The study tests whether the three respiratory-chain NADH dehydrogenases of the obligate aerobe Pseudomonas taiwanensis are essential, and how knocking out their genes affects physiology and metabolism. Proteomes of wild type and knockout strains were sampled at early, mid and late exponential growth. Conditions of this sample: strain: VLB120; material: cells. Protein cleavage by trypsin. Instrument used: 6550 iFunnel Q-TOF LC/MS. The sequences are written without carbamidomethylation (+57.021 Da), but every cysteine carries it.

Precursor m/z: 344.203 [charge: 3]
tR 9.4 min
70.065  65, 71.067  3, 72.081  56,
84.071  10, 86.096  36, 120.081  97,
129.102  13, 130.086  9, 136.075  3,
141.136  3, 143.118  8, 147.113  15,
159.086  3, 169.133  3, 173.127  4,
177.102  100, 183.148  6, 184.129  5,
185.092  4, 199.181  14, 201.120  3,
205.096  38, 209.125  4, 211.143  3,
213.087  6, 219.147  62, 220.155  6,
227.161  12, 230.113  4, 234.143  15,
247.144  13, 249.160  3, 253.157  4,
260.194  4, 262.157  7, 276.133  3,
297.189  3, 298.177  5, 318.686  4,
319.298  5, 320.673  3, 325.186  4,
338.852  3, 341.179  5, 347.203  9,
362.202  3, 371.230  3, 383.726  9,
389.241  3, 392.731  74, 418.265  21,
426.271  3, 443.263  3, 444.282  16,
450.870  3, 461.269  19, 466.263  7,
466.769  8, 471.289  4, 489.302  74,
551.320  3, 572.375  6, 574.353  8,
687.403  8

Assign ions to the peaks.
immonium P (70.065), immonium P M+1 (71.067), immonium V (72.081), immonium L/I (86.096), immonium F (120.081), y1-H2O (129.102), y1-NH3 (130.086), y1 (147.113), int PI-CO (183.148), int PD-CO (185.092), int PI (211.143), int PD (213.087), a2 (219.147), y2 (234.143), b2 (247.144), y7+++ (262.157), int PIS (298.177), int PDK (341.179), y7-H2O++ (383.726), y7++ (392.731), y4-H2O (426.271), y4 (444.282), y8++ (466.263), y8++ M+1 (466.769), int PDKPI (551.320), y5 (572.375), y6 (687.403)

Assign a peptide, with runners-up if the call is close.
VFPDKPISK, fairly high